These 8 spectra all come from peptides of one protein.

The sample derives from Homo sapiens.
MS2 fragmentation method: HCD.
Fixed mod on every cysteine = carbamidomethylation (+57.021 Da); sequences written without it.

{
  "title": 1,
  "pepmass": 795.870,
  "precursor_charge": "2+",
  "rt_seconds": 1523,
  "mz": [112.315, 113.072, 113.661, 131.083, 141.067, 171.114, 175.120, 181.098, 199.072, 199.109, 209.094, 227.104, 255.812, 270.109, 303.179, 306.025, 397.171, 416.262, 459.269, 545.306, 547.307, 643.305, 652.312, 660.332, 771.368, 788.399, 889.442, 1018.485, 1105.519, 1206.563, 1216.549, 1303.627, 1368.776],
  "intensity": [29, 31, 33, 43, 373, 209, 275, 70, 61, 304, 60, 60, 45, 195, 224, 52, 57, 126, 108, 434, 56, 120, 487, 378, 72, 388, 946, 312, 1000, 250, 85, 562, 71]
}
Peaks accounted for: 175.120 (y(1) +R), 303.179 (y(2) +Q), 416.262 (y(3) +L), 545.306 (y(4) +E), 660.332 (y(5) +D), 788.399 (y(6) +Q), 889.442 (y(7) +T), 1018.485 (y(8) +E), 1105.519 (y(9) +S), 1206.563 (y(10) +T), 1303.627 (y(11) +P), 652.312 (y(11)++), 643.305 (y(5)-NH3), 771.368 (y(6)-NH3), 141.067 (b(2)-H2O), 270.109 (b(3)-H2O), 131.083 (a(2)), 171.114 (int PT-CO), 181.098 (int PT-H2O), 199.109 (int PT), 209.094 (int EP-H2O), 227.104 (int EP)
Possible identities: {"GTEPTSETQDELQR": "99%"}

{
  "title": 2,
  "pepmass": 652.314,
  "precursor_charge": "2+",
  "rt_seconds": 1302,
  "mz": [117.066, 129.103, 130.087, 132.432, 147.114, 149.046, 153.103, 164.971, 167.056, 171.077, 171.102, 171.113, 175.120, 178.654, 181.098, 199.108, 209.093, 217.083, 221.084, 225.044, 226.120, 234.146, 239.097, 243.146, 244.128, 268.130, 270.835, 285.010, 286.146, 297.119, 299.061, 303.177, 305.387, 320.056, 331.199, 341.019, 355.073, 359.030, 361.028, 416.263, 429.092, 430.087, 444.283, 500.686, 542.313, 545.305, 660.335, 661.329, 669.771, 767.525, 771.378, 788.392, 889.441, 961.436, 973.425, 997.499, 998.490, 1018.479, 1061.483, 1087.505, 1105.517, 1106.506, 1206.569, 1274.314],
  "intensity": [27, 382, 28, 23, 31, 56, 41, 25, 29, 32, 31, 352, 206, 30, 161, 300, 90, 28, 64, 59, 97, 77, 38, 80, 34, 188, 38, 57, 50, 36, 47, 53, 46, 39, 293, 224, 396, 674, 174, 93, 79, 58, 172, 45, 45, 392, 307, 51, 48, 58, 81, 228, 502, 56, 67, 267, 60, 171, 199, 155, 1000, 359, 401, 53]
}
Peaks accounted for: 175.120 (y(1) +R), 303.177 (y(2) +Q), 416.263 (y(3) +L), 545.305 (y(4) +E), 660.335 (y(5) +D), 788.392 (y(6) +Q), 889.441 (y(7) +T), 1018.479 (y(8) +E), 1105.517 (y(9) +S), 1206.569 (y(10) +T), 199.108 (b(2) +PT), 1087.505 (y(9)-H2O), 181.098 (b(2)-H2O), 268.130 (b(3)-H2O), 171.113 (a(2)), 217.083 (int SE)
Possible identities: {"PTSETQDELQR": "99%"}

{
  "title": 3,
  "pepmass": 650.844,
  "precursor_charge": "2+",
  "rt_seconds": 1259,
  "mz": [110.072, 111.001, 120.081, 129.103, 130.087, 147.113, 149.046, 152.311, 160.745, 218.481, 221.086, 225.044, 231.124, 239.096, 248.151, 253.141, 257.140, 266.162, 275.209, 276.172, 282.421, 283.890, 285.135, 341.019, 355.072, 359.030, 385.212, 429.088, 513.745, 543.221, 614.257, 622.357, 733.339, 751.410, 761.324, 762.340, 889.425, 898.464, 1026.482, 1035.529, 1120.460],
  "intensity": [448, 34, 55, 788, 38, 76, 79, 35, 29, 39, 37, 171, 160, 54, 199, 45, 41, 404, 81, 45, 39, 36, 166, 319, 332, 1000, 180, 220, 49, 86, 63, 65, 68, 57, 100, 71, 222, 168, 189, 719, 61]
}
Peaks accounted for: 147.113 (y(1) +K), 275.209 (y(2) +K), 622.357 (y(5) +EAF), 898.464 (y(7) +FE), 1035.529 (y(8) +H), 266.162 (b(2) +HK), 1026.482 (b(8)), 513.745 (b(8)++), 129.103 (y(1)-H2O), 130.087 (y(1)-NH3), 248.151 (b(2)-H2O), 385.212 (b(3)-H2O), 543.221 (int HFEE), 110.072 (imm(H)), 120.081 (imm(F))
Possible identities: {"HKHFEEAFKK": "99%"}

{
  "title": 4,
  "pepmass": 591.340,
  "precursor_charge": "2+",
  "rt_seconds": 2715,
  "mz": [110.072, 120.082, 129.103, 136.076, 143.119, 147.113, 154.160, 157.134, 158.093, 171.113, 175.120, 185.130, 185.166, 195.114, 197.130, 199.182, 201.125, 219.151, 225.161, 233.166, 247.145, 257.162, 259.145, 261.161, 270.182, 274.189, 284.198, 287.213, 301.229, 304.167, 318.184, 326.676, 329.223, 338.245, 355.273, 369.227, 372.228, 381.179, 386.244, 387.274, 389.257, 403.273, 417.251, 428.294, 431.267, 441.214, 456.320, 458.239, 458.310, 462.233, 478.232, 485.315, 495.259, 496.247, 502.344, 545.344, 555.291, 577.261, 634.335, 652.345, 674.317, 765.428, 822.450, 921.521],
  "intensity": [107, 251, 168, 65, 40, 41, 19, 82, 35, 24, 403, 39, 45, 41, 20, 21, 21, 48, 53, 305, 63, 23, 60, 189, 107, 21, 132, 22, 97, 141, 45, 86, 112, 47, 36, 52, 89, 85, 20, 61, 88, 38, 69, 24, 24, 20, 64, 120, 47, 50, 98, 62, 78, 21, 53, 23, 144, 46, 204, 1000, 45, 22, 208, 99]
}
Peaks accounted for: 175.120 (y(1) +R), 458.239 (y(4) +PAD), 555.291 (y(5) +P), 652.345 (y(6) +P), 326.676 (y(6)++), 765.428 (y(7) +L), 822.450 (y(8) +G), 921.521 (y(9) +V), 261.161 (b(2) +LF), 417.251 (b(4) +VG), 158.093 (y(1)-NH3), 441.214 (y(4)-NH3), 634.335 (y(6)-H2O), 233.166 (a(2)), 389.257 (a(4)), 143.119 (int GL-CO), 171.113 (int GL), 195.114 (int PP), 219.151 (int FV-CO), 247.145 (int FV), 270.182 (int VGL), 304.167 (int FVG), 381.179 (int PPAD), 478.232 (int PPPAD), 120.082 (imm(F))
Possible identities: {"LFVGLPPPADR": "99%"}

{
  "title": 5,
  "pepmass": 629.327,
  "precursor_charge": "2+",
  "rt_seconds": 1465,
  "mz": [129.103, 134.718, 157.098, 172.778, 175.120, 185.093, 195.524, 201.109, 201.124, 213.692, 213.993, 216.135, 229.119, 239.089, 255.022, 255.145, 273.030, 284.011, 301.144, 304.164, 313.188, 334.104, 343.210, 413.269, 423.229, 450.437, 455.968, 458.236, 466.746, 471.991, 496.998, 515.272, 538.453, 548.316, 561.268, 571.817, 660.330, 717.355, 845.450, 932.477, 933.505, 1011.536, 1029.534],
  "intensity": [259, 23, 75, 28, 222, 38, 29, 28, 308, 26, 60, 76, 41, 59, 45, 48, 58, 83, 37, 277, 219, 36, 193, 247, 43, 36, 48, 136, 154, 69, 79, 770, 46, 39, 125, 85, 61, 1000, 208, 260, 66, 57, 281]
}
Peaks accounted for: 175.120 (y(1) +R), 304.164 (y(2) +E), 561.268 (y(4) +QE), 660.330 (y(5) +V), 717.355 (y(6) +G), 845.450 (y(7) +K), 423.229 (y(7)++), 932.477 (y(8) +S), 466.746 (y(8)++), 1029.534 (y(9) +P), 515.272 (y(9)++), 571.817 (y(10)++ +L), 229.119 (b(2) +DL), 458.236 (y(8)-NH3++), 1011.536 (y(9)-H2O), 201.124 (a(2)), 129.103 (int GV-CO), 157.098 (int GV), 185.093 (int PS), 216.135 (int SK), 313.188 (int PSK)
Possible identities: {"DLPSKGVQEER": "99%"}

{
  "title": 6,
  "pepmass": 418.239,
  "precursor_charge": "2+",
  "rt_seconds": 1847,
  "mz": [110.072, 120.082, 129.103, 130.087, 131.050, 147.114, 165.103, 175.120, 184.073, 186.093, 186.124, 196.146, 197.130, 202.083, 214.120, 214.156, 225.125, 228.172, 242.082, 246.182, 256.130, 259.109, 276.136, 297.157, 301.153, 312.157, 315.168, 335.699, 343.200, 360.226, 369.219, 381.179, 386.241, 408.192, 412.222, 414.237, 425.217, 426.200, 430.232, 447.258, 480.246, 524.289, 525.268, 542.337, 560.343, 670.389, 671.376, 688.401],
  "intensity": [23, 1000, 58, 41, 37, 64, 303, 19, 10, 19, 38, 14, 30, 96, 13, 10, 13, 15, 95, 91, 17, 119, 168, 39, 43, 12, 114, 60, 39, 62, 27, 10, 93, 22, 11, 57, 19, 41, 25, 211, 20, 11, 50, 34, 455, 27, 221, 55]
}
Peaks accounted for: 147.114 (y(1) +K), 246.182 (y(2) +V), 360.226 (y(3) +N), 447.258 (y(4) +S), 560.343 (y(5) +I), 688.401 (y(6) +Q), 276.136 (b(2) +FQ), 129.103 (y(1)-H2O), 130.087 (y(1)-NH3), 228.172 (y(2)-H2O), 343.200 (y(3)-NH3), 430.232 (y(4)-NH3), 542.337 (y(5)-H2O), 670.389 (y(6)-H2O), 671.376 (y(6)-NH3), 335.699 (y(6)-H2O++), 259.109 (b(2)-NH3), 184.073 (int SN-H2O), 186.124 (int NV-CO), 202.083 (int SN), 214.120 (int NV), 297.157 (int ISN-H2O), 301.153 (int SNV), 315.168 (int ISN), 414.237 (int ISNV), 120.082 (imm(F))
Possible identities: {"FQISNVK": "99%"}

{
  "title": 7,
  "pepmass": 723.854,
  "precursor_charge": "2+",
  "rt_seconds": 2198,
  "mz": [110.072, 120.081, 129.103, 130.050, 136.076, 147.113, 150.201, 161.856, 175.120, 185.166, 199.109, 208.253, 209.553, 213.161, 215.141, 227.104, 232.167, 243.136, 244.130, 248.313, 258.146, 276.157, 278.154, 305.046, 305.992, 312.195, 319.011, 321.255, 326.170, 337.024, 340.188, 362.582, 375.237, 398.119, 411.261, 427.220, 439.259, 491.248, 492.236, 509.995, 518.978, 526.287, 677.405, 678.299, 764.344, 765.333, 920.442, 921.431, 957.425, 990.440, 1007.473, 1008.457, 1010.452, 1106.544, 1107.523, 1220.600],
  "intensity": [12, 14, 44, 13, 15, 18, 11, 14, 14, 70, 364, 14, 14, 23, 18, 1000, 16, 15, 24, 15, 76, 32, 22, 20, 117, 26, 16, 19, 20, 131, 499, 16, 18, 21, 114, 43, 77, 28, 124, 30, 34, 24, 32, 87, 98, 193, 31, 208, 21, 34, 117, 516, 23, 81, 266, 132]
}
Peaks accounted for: 147.113 (y(1) +K), 276.157 (y(2) +Q[Deamidated]), 492.236 (y(4) +SE), 678.299 (y(6) +GE), 765.333 (y(7) +S), 921.431 (y(9) +GV), 1008.457 (y(10) +S), 1107.523 (y(11) +V), 1220.600 (y(12) +I), 227.104 (b(2) +PE), 340.188 (b(3) +I), 439.259 (b(4) +V), 526.287 (b(5) +S), 129.103 (y(1)-H2O), 258.146 (y(2)-H2O), 990.440 (y(10)-H2O), 199.109 (a(2)), 312.195 (a(3)), 411.261 (a(4)), 185.166 (int IV-CO), 213.161 (int IV), 215.141 (int EI-CO), 243.136 (int EI), 244.130 (int VSG)
Possible identities: {"PEIVSGVSGESEQ[Deamidated]K": "99%"}

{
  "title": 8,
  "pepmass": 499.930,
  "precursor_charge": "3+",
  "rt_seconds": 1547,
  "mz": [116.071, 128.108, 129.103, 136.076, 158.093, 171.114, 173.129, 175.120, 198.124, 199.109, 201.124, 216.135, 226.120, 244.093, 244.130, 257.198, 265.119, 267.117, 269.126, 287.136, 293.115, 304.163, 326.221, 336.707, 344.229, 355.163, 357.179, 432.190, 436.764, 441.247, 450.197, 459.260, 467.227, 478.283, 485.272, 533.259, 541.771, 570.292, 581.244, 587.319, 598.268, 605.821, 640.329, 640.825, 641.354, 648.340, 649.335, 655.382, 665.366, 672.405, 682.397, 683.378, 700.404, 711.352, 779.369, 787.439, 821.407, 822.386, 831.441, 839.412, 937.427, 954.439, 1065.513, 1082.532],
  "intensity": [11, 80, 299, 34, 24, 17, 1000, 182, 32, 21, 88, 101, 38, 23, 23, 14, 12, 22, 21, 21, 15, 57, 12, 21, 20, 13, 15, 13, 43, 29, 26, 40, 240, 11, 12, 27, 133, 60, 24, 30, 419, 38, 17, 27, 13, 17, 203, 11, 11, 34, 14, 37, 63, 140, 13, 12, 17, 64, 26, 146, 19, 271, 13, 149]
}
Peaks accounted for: 175.120 (y(1) +R), 304.163 (y(2) +E), 467.227 (y(3) +Y), 598.268 (y(4) +M), 711.352 (y(5) +I), 839.412 (y(6) +Q), 954.439 (y(7) +D), 1082.532 (y(8) +K), 541.771 (y(8)++), 605.821 (y(9)++ +K), 649.335 (y(10)++ +S), 201.124 (b(2) +SI), 787.439 (b(7)), 158.093 (y(1)-NH3), 287.136 (y(2)-NH3), 450.197 (y(3)-NH3), 581.244 (y(4)-NH3), 821.407 (y(6)-H2O), 822.386 (y(6)-NH3), 1065.513 (y(8)-NH3), 533.259 (y(8)-NH3++), 640.329 (y(10)-H2O++), 640.825 (y(10)-NH3++), 173.129 (a(2)), 198.124 (int SK-H2O), 216.135 (int SK), 244.093 (int DQ), 244.130 (int KD), 257.198 (int KK), 265.119 (int YE-CO), 293.115 (int YE), 326.221 (int SKK-H2O), 344.229 (int SKK), 357.179 (int DQI), 459.260 (int SKKD), 485.272 (int KDQI), 136.076 (imm(Y))
Possible identities: {"SISKKDQIMYER": "99%"}

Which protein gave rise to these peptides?
Nuclear valosin-containing protein-like (NVL, O15381).

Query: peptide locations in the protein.
FQISNVK (257-263), PEIVSGVSGESEQK (332-345), DLPSKGVQEER (505-515), GTEPTSETQDELQR (517-530), PTSETQDELQR (520-530), LFVGLPPPADR (744-754), HKHFEEAFKK (825-834), SISKKDQIMYER (838-849).

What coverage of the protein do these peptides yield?
Covered: 79 of 856 residues = 9%.